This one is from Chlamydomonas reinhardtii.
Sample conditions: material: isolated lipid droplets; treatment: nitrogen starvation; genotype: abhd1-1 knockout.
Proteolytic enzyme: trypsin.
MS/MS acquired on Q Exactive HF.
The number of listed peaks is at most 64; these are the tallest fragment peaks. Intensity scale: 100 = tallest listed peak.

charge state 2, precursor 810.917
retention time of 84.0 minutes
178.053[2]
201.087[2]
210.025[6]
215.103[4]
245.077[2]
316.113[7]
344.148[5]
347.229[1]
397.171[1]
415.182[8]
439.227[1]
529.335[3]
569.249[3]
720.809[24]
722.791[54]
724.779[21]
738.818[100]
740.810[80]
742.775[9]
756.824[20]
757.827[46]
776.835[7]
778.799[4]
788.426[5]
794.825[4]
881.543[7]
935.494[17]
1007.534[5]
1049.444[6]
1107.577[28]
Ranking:
* VDEAVTAFNNNVLSK (90%)
Modifications: none
Theoretical neutral mass: 1619.8155 Da
Matched intensity: 14%
Bonds covered: 7 of 14
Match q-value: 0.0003
Source protein: Reticulon-like protein (CHLRE_06g308950v5, A0A2K3DRI8)
Position in protein: 182-196
Identified fragments:
y10	1107.577
y8	935.494
b4	415.182
b3	344.148
y7	788.426
b2	215.103
y3	347.229
b4-18	397.171